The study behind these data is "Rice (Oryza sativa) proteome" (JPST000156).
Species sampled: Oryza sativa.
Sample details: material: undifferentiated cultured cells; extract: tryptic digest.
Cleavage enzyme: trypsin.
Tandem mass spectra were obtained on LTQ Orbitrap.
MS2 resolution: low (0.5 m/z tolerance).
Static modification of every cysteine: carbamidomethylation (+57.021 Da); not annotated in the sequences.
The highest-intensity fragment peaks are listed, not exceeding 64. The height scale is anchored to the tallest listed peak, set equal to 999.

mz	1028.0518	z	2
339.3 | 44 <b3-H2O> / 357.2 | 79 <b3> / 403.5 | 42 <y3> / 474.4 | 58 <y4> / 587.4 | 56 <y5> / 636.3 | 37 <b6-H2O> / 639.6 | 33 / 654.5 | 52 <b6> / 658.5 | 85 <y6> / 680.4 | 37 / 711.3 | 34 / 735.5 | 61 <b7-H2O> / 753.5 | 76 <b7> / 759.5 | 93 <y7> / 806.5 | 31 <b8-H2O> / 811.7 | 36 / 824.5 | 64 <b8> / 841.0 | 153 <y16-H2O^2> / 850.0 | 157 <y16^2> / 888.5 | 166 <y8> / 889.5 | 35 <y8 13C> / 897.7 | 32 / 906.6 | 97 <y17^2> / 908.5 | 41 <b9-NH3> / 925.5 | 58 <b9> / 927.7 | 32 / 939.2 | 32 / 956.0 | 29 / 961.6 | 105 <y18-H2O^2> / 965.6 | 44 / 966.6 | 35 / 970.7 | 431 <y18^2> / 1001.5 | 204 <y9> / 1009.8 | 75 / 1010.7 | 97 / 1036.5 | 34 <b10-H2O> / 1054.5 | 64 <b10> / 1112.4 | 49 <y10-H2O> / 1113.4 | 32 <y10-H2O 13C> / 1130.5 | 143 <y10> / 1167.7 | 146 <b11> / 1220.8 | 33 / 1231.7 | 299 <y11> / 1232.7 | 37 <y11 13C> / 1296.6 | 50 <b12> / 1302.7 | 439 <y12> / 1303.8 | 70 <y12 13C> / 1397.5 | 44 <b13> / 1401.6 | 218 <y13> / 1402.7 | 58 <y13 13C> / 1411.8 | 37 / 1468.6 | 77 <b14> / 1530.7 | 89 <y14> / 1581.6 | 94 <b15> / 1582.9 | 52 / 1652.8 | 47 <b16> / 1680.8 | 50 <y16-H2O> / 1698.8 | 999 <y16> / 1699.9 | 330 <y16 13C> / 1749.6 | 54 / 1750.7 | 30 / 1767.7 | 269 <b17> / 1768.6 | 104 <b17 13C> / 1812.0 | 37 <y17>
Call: DKIPAEVATEIETAIADLR 99%
Modifications: none
Theoretical neutral mass: 2054.0895 Da
Share of listed intensity explained: 89%
Backbone bonds with an ion: 16 of 18
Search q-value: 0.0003
Stretches of unproven order: P4-A5, L18-R19